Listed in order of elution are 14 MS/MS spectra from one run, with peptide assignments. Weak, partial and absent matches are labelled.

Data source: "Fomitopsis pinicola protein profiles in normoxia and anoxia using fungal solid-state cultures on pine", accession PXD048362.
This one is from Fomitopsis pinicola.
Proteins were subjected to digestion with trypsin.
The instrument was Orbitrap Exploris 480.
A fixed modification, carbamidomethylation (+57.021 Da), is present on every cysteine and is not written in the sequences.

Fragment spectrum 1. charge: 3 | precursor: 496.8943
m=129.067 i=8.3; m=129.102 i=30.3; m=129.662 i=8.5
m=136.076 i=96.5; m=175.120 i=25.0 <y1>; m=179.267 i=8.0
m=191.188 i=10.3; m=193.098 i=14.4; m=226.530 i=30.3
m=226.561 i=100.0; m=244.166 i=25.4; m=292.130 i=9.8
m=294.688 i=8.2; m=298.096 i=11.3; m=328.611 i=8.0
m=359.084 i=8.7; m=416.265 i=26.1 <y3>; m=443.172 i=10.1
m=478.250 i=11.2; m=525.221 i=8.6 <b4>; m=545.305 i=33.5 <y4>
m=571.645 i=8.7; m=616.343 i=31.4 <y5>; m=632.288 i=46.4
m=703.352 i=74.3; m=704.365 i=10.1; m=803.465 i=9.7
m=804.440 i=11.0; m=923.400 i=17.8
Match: ICHNCTSAELQR
Estimated probability: 90%
PTMs: only the fixed ones; Formula: C58H97N21O21S2; Matched intensity: 18%; Observed mass: 1487.661 Da

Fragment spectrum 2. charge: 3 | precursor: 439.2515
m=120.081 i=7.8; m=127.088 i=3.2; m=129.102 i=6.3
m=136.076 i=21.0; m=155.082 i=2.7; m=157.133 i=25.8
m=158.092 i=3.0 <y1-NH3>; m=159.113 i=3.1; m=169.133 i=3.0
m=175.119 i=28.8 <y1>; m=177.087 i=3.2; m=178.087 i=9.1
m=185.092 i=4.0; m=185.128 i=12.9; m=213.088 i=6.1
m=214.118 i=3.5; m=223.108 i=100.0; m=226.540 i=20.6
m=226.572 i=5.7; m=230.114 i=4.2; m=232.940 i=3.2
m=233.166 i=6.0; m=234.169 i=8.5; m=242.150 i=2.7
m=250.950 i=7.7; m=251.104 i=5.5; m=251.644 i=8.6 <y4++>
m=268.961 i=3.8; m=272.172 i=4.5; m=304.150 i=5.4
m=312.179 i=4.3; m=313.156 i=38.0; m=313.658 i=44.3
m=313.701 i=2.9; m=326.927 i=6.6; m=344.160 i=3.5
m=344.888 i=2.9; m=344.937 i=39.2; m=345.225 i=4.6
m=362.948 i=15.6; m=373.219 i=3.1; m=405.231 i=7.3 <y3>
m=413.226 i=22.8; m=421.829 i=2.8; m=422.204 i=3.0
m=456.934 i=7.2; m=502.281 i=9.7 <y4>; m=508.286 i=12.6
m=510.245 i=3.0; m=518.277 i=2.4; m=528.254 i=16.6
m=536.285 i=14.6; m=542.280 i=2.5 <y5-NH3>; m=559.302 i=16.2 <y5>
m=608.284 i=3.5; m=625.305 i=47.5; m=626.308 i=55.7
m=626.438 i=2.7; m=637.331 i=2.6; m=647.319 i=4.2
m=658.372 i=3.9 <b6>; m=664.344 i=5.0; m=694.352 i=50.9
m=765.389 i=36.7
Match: IKEVTSVGPVMR
Estimated probability: 90%
PTMs: none; Formula: C57H102N16O17S; Matched intensity: 10%; Observed mass: 1314.733 Da
Another precursor seems to contribute: LAGEYGLR, charge 2, m/z 439.74; its peaks: 185.13 is b2 | 242.15 is b3 | 345.23 is y3 | 508.29 is y4 | 637.33 is y5 | 694.35 is y6 | 765.39 is y7

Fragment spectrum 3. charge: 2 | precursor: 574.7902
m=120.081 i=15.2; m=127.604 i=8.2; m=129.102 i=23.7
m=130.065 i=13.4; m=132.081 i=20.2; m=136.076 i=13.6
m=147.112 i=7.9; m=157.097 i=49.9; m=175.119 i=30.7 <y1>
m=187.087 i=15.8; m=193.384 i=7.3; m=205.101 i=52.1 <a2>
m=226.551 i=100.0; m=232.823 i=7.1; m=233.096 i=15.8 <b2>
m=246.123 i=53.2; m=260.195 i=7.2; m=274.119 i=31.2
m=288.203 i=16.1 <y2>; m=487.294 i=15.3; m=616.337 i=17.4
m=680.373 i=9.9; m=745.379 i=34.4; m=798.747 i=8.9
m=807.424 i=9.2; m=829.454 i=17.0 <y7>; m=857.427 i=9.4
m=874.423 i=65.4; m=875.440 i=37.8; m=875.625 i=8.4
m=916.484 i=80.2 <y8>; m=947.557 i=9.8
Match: TMSGQLNELR
Estimated probability: 90%
PTMs: none; Formula: C46H81N15O17S; Matched intensity: 26%; Observed mass: 1147.566 Da

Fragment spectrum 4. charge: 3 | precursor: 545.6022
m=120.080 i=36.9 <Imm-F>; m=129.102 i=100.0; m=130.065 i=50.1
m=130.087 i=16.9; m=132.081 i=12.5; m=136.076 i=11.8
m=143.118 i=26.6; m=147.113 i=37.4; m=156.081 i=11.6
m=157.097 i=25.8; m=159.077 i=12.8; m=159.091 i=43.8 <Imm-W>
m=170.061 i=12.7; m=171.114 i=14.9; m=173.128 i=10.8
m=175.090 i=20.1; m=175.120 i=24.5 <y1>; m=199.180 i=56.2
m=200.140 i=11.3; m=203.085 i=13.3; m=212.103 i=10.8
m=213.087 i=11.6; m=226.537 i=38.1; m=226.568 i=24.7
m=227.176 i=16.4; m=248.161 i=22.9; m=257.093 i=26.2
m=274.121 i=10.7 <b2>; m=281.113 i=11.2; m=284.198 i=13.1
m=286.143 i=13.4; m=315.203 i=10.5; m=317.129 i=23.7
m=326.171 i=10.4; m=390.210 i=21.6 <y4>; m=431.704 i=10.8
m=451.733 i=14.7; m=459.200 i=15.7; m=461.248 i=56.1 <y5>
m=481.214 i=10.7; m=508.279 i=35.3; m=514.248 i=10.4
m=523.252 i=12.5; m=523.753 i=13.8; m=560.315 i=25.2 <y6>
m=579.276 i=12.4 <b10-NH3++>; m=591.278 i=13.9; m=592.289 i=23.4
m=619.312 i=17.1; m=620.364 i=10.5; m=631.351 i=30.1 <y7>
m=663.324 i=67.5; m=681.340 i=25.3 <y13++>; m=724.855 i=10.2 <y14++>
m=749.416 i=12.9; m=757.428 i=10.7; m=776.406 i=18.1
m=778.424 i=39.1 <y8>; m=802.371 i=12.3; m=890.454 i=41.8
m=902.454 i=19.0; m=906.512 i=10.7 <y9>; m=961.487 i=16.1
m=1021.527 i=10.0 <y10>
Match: WSPNEDKFAVASGAR
Estimated probability: 99%
PTMs: none; Formula: C72H107N21O23; Matched intensity: 25%; Observed mass: 1633.785 Da

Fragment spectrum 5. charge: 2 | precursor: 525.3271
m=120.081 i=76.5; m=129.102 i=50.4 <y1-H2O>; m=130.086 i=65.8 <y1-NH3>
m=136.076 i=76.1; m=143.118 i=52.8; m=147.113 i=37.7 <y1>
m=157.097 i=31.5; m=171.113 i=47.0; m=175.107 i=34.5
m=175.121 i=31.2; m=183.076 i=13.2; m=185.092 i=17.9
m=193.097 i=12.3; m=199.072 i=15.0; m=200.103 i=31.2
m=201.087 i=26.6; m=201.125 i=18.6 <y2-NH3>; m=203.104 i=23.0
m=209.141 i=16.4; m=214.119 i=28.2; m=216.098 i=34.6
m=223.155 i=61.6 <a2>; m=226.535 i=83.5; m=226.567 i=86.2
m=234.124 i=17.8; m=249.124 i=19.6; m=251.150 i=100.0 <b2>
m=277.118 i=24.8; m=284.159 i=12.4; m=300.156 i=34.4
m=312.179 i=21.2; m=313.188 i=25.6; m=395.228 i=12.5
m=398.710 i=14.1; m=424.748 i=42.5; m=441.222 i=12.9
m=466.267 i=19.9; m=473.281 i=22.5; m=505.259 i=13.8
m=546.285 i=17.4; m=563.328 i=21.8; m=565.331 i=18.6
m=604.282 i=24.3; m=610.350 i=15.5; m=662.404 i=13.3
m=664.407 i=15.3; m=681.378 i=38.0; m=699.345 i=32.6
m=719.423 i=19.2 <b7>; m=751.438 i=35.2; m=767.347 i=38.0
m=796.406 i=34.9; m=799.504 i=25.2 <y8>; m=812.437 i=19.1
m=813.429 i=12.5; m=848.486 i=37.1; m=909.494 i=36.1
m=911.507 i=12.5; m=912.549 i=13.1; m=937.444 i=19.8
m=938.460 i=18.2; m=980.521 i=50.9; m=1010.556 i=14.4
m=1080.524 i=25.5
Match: HLLGLGQLAK
Estimated probability: 90%
PTMs: none; Formula: C48H84N14O12; Matched intensity: 19%; Observed mass: 1048.640 Da
Another precursor seems to contribute: LHVNVVVIGHVDSGK, charge 3, m/z 524.97; its peaks: 505.26 is y5 | 563.33 is b5 | 699.35 is y7 | 1010.56 is y10

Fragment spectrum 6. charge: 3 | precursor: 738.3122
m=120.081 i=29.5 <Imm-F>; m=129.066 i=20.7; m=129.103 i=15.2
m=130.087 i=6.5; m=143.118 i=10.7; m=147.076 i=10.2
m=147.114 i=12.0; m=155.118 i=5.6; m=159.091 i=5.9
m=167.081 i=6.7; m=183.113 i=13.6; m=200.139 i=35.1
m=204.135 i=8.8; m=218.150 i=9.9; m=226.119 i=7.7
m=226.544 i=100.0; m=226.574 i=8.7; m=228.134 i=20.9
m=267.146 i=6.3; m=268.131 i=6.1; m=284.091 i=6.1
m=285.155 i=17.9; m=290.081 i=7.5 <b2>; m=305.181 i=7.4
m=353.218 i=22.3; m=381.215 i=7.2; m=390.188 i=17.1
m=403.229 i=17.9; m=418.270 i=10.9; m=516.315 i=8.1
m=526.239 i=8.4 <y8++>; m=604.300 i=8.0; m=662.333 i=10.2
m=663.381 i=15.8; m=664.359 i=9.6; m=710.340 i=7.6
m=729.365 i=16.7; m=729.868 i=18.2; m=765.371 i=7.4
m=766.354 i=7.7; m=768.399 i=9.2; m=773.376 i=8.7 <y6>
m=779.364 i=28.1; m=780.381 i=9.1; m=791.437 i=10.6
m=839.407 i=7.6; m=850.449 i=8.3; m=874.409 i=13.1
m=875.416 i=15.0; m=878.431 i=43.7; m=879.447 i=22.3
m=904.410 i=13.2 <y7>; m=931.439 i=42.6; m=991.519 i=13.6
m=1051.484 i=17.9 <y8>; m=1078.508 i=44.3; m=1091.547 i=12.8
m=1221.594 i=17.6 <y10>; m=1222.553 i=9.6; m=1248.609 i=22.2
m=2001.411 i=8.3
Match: ECPSTECGAGIFMAFHQDR
Estimated probability: 90%
PTMs: only the fixed ones; Formula: C92H137N27O31S3; Matched intensity: 11%; Observed mass: 2211.915 Da
Another precursor seems to contribute: QVGIFGPDEDLTGK, charge 2, m/z 738.37; its peaks: 147.11 is y1 | 204.14 is y2 | 228.13 is b2 | 285.16 is b3 | 305.18 is y3 | 418.27 is y4 | 662.33 is y6 | 931.44 is y9 | 1078.51 is y10 | 1248.61 is y12

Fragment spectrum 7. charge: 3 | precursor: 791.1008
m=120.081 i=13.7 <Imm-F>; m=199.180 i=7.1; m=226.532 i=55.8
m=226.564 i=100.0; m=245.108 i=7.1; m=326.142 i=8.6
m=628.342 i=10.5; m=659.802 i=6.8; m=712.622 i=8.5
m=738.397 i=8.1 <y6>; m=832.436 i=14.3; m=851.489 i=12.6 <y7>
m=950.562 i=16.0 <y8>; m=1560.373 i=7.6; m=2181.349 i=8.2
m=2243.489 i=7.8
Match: EGGVQVIKDAPNNVVITTEFLK
Estimated probability: 60%
Observed mass: 2370.281 Da

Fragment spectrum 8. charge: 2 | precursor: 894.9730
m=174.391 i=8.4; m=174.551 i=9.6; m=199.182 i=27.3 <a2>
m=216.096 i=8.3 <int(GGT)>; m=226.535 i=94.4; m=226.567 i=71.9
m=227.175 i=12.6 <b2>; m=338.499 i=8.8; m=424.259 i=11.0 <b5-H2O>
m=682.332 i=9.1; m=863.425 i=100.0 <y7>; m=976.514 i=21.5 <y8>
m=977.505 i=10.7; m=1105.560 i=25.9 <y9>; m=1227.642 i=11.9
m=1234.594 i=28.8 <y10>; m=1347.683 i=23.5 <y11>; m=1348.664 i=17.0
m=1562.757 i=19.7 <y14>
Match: LIGGTLEEIPEVYEAR
Estimated probability: 90%
PTMs: none; Formula: C80H129N19O27; Matched intensity: 54%; Observed mass: 1787.931 Da

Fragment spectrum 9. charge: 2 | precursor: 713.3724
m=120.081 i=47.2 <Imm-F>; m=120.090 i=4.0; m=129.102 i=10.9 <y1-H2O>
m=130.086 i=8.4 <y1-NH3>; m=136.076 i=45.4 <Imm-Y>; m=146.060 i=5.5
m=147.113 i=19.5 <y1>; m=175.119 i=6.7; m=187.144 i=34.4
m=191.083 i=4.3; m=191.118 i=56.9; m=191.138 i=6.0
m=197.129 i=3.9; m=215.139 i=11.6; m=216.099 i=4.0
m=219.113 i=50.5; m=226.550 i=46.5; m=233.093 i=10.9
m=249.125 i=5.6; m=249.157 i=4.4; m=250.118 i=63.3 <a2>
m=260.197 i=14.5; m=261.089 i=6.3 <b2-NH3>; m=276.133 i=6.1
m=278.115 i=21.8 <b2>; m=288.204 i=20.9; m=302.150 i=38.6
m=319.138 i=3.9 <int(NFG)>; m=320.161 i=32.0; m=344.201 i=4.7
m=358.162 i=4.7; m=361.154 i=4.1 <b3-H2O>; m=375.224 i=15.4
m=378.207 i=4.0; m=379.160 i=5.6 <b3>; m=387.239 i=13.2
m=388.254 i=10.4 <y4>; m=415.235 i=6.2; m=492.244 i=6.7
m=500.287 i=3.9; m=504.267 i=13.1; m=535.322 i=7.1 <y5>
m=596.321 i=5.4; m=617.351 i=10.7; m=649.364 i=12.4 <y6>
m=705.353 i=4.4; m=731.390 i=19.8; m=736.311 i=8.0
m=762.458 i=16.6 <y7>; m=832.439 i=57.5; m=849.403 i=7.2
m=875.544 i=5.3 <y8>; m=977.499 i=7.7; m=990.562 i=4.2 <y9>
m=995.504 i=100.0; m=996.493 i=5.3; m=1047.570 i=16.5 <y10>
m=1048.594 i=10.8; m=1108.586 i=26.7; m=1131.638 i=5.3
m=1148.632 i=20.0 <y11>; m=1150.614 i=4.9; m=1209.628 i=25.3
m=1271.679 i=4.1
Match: NYTGDILNFGLAK
Estimated probability: 98%
PTMs: none; Formula: C65H100N16O20; Matched intensity: 31%; Observed mass: 1424.730 Da

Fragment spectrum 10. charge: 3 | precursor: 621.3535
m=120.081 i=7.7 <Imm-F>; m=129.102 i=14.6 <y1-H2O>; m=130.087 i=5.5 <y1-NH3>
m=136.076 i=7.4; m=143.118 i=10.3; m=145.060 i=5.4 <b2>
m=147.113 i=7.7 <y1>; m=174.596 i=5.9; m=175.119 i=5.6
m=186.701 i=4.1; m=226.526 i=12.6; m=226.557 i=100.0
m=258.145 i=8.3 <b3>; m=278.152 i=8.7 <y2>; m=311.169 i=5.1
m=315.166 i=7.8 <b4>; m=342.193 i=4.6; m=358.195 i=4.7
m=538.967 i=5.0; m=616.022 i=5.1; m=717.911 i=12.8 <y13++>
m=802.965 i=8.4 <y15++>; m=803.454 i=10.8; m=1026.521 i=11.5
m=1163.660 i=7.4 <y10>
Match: SGIGITGLGTFKPELIMK
Estimated probability: 90%
PTMs: none; Formula: C85H144N20O24S; Matched intensity: 33%; Observed mass: 1861.039 Da

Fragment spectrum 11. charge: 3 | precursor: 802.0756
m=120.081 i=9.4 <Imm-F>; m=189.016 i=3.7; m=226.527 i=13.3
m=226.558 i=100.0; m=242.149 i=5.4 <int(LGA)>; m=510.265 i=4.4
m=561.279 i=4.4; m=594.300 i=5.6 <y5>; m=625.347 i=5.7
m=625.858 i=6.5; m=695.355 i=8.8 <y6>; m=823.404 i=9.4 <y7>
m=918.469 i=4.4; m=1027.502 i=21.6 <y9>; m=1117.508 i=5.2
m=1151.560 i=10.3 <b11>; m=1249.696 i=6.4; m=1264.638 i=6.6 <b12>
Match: EQMLHGVLGADLIGFQTANYAR
Estimated probability: 90%
PTMs: none; Formula: C106H166N30O32S; Matched intensity: 33%; Observed mass: 2403.205 Da

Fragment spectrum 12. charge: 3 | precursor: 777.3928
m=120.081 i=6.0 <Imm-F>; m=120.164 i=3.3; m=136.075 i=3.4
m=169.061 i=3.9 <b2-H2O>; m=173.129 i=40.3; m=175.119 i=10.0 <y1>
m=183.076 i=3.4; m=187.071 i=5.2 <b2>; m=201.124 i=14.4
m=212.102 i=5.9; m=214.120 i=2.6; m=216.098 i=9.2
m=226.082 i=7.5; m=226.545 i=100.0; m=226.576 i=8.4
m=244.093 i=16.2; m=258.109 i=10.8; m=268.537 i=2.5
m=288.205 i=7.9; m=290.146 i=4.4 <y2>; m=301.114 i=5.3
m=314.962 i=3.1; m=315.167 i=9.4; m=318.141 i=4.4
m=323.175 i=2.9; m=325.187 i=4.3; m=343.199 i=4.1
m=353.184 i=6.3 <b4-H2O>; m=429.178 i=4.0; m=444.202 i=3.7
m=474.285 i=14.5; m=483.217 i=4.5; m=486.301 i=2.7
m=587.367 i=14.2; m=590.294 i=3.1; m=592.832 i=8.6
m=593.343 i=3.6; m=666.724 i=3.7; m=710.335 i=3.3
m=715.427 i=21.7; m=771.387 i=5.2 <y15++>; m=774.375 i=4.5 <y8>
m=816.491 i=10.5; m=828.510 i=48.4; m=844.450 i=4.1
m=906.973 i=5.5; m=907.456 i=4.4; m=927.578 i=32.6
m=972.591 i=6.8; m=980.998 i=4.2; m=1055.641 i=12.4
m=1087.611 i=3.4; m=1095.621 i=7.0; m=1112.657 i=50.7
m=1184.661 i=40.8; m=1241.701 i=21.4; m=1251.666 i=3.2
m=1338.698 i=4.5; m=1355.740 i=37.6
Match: EGLAFSLATLSDHTIGGAALDDR
Estimated probability: 90%
PTMs: none; Formula: C100H160N28O36; Matched intensity: 7%; Observed mass: 2329.157 Da

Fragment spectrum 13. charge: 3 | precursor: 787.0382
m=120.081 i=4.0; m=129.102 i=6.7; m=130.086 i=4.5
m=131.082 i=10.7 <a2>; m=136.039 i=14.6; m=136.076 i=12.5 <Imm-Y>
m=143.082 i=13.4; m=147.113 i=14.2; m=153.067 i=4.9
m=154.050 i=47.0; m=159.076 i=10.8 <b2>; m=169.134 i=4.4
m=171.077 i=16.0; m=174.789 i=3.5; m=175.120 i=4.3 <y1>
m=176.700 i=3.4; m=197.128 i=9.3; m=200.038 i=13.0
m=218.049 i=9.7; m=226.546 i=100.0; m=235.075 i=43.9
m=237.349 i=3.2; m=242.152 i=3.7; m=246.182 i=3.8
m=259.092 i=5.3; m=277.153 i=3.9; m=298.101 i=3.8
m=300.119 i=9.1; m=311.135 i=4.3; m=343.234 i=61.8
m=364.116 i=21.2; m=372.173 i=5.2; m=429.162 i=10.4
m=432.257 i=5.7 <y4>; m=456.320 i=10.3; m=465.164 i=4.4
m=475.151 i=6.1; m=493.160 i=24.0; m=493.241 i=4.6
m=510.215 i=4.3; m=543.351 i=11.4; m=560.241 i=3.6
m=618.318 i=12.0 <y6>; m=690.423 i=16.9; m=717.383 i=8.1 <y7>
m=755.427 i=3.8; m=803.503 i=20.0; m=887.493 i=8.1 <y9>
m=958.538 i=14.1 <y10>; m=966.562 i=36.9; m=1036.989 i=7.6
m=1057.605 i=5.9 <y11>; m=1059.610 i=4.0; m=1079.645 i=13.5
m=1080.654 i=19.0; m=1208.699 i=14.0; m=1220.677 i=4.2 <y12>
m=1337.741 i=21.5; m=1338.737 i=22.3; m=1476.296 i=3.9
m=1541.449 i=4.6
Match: SAEYDLYCHYVAGLVGEGLSR
Estimated probability: 90%
PTMs: only the fixed ones; Formula: C104H155N27O34S; Matched intensity: 12%; Observed mass: 2358.093 Da
Another precursor seems to contribute: SM[Oxidation]EEIYLFSLPVK, charge 2, m/z 786.41; its peaks: 147.11 is y1 | 235.08 is b2 | 246.18 is y2 | 343.23 is y3 | 364.12 is b3 | 456.32 is y4 | 493.16 is b4 | 543.35 is y5 | 690.42 is y6 | 803.50 is y7 | 966.56 is y8 | 1079.65 is y9 | 1208.70 is y10 | 1337.74 is y11

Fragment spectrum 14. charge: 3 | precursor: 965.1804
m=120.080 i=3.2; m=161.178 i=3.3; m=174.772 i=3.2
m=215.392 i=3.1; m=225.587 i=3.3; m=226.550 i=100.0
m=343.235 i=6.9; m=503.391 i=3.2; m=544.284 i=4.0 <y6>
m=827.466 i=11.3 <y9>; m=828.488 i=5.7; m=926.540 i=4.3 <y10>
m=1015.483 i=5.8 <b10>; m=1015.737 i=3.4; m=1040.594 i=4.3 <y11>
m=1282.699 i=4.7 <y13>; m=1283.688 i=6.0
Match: VGGTIEDTELVEGVVLNQNVVIAAGGPSR
Estimated probability: 60%
Observed mass: 2892.519 Da